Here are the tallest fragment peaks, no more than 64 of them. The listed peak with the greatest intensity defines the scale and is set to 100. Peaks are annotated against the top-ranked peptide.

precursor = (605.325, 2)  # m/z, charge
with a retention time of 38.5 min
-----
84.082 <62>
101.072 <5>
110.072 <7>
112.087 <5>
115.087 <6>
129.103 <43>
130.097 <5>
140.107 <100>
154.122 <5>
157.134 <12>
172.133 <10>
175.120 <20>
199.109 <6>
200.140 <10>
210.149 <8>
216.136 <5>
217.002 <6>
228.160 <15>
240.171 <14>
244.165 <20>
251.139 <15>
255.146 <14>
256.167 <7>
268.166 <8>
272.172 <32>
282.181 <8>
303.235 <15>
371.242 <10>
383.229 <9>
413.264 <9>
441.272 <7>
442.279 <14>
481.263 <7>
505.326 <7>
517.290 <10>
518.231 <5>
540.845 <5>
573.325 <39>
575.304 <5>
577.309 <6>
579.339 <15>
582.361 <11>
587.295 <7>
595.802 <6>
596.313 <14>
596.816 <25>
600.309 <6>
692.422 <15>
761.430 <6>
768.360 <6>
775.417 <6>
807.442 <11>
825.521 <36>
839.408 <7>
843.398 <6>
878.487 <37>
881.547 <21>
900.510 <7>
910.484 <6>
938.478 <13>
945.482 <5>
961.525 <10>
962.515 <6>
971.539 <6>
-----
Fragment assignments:
y1 +R: 175.120
y2 +P: 272.172
y3 +V: 371.242
y4 +A: 442.279
y5 +H: 579.339
y6 +L: 692.422
y7 +D: 807.442
y8 +A: 878.487
b4: 518.231
b7 +LHA: 839.408
b8 +V: 938.478
y2-NH3: 255.146
y9-CH4SO: 961.525
b2-CH4SO: 268.166
b7-CH4SO: 775.417
b9-CH4SO: 971.539
a1: 157.134
a8: 910.484
prec-CH4SO^2: 573.325
prec-NH3^2: 596.816
Imm-H: 110.072
Imm-R-NH3: 112.087
Rank 1: K(prop)M(ox)ADLHAVPR
Estimated probability: 85%
Matched intensity: 36% | Bonds covered: 8 of 9 | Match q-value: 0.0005 | Observed mass: 1208.635 Da

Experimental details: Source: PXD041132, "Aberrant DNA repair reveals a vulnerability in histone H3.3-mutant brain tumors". Sample source (organism): Homo sapiens. Conditions of this sample: strain: U2OS; material: cells (histone gel bands from total extract). Enzyme: trypsin. MS/MS on Q Exactive HF, fragmentation by HCD.